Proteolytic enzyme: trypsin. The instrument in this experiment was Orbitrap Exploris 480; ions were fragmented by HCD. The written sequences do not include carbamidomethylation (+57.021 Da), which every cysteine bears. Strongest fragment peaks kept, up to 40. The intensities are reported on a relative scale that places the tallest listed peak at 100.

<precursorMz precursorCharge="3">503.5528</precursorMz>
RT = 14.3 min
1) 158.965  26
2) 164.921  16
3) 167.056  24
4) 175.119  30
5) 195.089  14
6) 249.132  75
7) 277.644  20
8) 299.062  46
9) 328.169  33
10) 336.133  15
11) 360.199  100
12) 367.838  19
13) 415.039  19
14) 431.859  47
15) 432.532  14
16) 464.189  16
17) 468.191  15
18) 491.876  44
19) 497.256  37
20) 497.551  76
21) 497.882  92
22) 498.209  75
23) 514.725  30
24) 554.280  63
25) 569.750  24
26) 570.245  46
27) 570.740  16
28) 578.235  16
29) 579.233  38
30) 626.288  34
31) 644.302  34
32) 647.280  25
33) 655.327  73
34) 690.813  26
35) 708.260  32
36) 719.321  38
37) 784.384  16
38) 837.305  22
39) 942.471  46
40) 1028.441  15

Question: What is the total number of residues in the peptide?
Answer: Length: 13 residues.

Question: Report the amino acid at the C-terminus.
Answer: Arginine, i.e. R.

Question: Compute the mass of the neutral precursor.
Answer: With 1.00728 as the proton mass, (m/z − 1.00728) × 3 = 1507.637 Da.

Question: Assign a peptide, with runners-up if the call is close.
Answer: QSHQDEETGHGQR
Assignment confidence: very strong, 99%
Next best: nothing close

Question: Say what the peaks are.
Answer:
175.119,y1
195.089,int(GH)
249.132,y4++
277.644,y5++
328.169,y6++
336.133,b3-NH3
360.199,y3
431.859,y11+++
464.189,b4-NH3
497.256,y4
497.551,prec-H2O+++
497.882,prec-NH3+++
514.725,y9++
554.280,y5
569.750,y10-H2O++
570.245,y10-NH3++
578.235,b5-H2O
647.280,y11++
655.327,y6
708.260,b6-NH3
837.305,b7-NH3
1028.441,y9